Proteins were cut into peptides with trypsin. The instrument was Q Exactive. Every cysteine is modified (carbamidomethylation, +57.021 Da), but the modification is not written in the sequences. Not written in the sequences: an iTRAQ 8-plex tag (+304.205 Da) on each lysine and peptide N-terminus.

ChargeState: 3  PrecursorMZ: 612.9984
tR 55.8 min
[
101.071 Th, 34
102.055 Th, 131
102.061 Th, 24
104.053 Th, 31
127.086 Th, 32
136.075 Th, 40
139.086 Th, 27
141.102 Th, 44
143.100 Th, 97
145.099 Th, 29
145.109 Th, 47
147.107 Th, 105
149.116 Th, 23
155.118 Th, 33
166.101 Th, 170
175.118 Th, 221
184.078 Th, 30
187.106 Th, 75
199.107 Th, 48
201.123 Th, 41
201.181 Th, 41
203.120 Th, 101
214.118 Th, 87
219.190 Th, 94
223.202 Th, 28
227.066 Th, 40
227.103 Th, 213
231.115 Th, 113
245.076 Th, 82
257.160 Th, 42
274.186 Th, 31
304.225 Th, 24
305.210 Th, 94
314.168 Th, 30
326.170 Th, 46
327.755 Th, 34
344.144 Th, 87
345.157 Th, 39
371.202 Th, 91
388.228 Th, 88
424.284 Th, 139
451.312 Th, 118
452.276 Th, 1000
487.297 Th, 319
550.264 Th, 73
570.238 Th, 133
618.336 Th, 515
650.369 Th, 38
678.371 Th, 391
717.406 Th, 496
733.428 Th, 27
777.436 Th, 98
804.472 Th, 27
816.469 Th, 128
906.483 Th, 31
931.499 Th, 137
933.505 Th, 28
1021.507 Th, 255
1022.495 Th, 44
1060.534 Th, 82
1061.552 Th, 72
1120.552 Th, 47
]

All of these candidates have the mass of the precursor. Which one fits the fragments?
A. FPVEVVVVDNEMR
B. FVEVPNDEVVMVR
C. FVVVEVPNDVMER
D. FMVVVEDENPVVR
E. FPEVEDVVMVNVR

Chosen: E (FPEVEDVVMVNVR). The b and y ion matches total 4 for A, 4 for B, 2 for C, 3 for D and 14 for E.

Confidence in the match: high
Annotation: [(102.055, "Imm-E"), (104.053, "Imm-M"), (175.118, "y1"), (199.107, "int PE-CO"), (203.120, "int VM-CO"), (214.118, "int VN"), (227.066, "int ED-H2O"), (227.103, "int PE"), (231.115, "int VM"), (245.076, "int ED"), (257.160, "y2-NH3"), (274.186, "y2"), (305.210, "tag ion"), (314.168, "int DVV"), (326.170, "int PEV"), (344.144, "int VED"), (345.157, "int MVN"), (371.202, "y3-NH3"), (388.228, "y3"), (424.284, "a1"), (452.276, "b1"), (487.297, "y4"), (570.238, "int PEVED"), (618.336, "y5"), (650.369, "a3"), (678.371, "b3"), (717.406, "y6"), (777.436, "b4"), (816.469, "y7"), (906.483, "b5"), (931.499, "y8"), (1021.507, "b6"), (1060.534, "y9")]